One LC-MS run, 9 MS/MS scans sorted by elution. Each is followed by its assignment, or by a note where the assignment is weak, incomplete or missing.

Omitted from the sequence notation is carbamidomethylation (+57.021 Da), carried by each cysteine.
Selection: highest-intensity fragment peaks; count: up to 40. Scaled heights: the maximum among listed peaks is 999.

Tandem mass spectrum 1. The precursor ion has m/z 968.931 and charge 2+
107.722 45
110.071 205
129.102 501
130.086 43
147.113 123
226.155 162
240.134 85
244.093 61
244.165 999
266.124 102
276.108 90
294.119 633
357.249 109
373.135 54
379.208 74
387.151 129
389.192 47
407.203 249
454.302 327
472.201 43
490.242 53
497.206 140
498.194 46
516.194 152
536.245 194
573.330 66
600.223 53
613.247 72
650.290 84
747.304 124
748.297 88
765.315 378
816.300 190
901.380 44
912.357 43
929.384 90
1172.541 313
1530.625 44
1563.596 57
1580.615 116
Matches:
#1 [+27.9949]-QHLENDPGSNEDTDIPK: 90%
Peak annotations: {"y2": 244.165, "b2": 294.119, "y1-H2O": 129.102, "b6": 765.315, "y11": 1172.541, "b3": 407.203, "imm. H": 110.071, "b4": 536.245, "y2-H2O": 226.155, "b6-H2O": 747.304, "y1": 147.113, "b14": 1580.615, "y3": 357.249, "a2": 266.124, "b2-H2O": 276.108, "b5": 650.290, "a3": 379.208, "int EN": 244.093, "int PGSNED": 600.223, "b3-H2O": 389.192, "b8-H2O": 901.380, "int LEND": 472.201, "y1-NH3": 130.086}

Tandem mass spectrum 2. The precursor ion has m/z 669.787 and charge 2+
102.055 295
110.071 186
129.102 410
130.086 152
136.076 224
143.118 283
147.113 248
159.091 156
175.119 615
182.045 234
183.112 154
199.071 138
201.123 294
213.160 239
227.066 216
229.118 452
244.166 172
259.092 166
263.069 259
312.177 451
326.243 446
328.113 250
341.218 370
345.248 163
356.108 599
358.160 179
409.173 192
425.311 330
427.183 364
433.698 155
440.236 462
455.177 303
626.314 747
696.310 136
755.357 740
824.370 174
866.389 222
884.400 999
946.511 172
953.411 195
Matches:
#1 ED[-18.0106]EVEEWQHR: 50%
#2 EDE[-18.0106]VEEWQHR: 15%
#3 E[-18.0106]DEVEEWQHR: 15%
The fragments leave the site open.
Peak annotations under the best match: {"y6": 884.400, "y4": 626.314, "y5": 755.357, "y1": 175.119, "b3": 356.108, "y3": 440.236, "int EV": 229.118, "y2": 312.177, "a4": 427.183, "b4": 455.177, "a1": 102.055, "int EV-CO": 201.123, "a3": 328.113, "y6-H2O": 866.389, "b2": 227.066, "imm. H": 110.071, "int EVE": 358.160, "int EE": 259.092, "imm. W": 159.091, "y6-H2O(2+)": 433.698, "a2": 199.071}

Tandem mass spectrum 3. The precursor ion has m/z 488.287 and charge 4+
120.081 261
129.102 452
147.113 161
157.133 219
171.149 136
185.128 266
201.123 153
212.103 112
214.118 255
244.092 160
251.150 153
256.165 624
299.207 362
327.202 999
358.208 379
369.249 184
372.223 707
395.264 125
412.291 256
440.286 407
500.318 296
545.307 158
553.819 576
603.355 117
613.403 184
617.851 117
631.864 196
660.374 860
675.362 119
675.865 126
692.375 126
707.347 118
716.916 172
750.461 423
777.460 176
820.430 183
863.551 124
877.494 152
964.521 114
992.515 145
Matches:
#1 IAGAGLLFVGGGIGGTILYAK as its M+2 isotope: 60%
Peak annotations: {"y12(2+)": 553.819, "y1-H2O": 129.102, "b2": 185.128, "imm. F": 120.081, "a2": 157.133, "y1": 147.113, "y12-NH3(2+)": 545.307, "y2-NH3": 201.123, "y13(2+)": 603.355}

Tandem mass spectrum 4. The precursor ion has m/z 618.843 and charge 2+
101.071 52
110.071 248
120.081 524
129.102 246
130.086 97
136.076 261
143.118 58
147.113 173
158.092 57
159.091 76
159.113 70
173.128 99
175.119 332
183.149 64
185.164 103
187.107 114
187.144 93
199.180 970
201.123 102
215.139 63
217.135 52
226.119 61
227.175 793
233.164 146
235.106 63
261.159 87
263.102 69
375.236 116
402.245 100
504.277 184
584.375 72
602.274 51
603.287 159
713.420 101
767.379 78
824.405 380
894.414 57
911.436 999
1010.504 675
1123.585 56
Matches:
#1 LLVSGFW[+31.9898]GVAR: 90%
Peak annotations: {"y8": 911.436, "a2": 199.180, "b2": 227.175, "y9": 1010.504, "imm. F": 120.081, "y7": 824.405, "y1": 175.119, "y5-NH3": 603.287, "int VS": 187.107, "y4": 402.245, "y6": 767.379, "imm. W": 159.091, "int VS-CO": 159.113, "y1-NH3": 158.092, "y8-NH3": 894.414, "y10": 1123.585}

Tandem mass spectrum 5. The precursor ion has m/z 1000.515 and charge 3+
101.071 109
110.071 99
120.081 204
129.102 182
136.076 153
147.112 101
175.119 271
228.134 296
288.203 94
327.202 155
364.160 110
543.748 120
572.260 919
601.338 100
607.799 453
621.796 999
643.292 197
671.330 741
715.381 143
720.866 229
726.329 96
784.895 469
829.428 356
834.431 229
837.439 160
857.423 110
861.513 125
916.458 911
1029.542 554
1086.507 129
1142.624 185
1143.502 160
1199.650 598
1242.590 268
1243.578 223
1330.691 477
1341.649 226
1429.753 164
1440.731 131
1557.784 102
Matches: no reliable match

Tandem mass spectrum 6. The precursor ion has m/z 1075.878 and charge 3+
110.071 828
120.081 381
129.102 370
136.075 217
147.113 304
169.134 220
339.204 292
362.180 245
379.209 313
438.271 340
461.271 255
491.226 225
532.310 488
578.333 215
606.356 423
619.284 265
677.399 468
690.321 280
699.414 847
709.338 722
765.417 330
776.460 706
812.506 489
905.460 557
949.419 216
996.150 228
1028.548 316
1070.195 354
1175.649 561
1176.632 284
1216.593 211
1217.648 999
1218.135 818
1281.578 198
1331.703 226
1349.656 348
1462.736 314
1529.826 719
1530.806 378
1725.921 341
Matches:
#1 QLHEQAMQFGQLLTHLDTTQQMIANSLK as its M+1 isotope: 45%
#2 QLHEQAMQFGQ[+0.9840]LLTHLDTTQQMIANSLK: 5%
The 1 Da shift has two readings: isotope or deamidation.
Peak annotations under the best match: {"imm. H": 110.071, "y5": 532.310, "imm. F": 120.081, "y1-H2O": 129.102, "y12": 1349.656, "y13": 1462.736, "b3": 379.209, "y1": 147.113, "b6-NH3": 690.321, "b5-NH3": 619.284, "y4": 461.271, "b3-NH3": 362.180, "b4-NH3": 491.226, "b8-NH3": 949.419, "b21-NH3(2+)": 1216.593, "b11-NH3": 1281.578}

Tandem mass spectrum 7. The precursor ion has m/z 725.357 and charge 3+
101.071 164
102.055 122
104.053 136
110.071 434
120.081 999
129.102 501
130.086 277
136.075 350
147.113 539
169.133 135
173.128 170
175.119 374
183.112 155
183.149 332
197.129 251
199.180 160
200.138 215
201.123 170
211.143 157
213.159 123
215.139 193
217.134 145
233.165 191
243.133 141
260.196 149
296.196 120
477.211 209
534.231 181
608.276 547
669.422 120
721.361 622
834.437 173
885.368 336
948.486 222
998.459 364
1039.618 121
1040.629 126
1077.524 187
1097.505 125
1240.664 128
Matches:
#1 IFEDHENLVENLLNW[+31.9898]TR: 85%
Peak annotations: {"imm. F": 120.081, "y5": 721.361, "y4": 608.276, "imm. H": 110.071, "y1": 175.119, "b8": 998.459, "b7": 885.368, "y7": 948.486, "y3-NH3": 477.211, "a2": 233.165, "y8": 1077.524, "y6": 834.437, "b9": 1097.505, "int LV": 213.159, "imm. E": 102.055}

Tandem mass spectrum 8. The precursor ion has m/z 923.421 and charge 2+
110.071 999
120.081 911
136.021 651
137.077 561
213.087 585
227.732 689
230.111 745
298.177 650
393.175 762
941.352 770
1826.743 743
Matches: no reliable match

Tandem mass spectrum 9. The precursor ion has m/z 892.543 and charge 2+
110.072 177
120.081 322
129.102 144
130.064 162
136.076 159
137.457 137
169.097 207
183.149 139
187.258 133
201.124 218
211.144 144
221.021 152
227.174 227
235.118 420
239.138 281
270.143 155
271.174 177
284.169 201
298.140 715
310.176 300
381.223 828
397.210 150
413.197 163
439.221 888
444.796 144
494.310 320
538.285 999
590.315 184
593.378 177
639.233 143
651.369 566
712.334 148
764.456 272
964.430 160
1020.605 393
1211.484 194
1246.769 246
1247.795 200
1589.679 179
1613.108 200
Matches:
#1 [+27.9949]-IPAEVLILNSIVLPHK: 90%
Peak annotations: {"b5": 538.285, "b4": 439.221, "y3": 381.223, "int PAE": 298.140, "b6": 651.369, "int PH": 235.118, "y9": 1020.605, "y4": 494.310, "b3": 310.176, "b2": 239.138, "b7": 764.456, "y11": 1246.769, "int LI": 227.174, "int SI": 201.124, "int PA": 169.097, "y2": 284.169, "y5": 593.378, "imm. H": 110.072, "int PAEV": 397.210, "a2": 211.144, "y1-H2O": 129.102}

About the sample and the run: Source organism: Homo sapiens. Recorded for this sample: strain: VCaP; material: prostate cancer cell line. Protein digestion was performed with trypsin. Peptides were fragmented with HCD and the spectra were recorded on Q Exactive Plus.